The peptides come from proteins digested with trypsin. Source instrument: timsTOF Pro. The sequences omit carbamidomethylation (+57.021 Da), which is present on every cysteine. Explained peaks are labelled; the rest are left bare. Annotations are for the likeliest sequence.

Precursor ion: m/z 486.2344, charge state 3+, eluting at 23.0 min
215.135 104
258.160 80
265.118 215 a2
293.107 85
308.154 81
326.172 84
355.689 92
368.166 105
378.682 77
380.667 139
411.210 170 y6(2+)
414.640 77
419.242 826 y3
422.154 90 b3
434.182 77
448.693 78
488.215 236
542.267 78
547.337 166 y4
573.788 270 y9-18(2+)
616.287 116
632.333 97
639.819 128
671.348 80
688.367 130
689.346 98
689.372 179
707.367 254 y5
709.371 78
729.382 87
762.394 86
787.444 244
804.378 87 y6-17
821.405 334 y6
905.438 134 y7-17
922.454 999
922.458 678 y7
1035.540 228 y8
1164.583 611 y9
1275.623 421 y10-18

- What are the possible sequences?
  1) YEEITNCKPFR	confident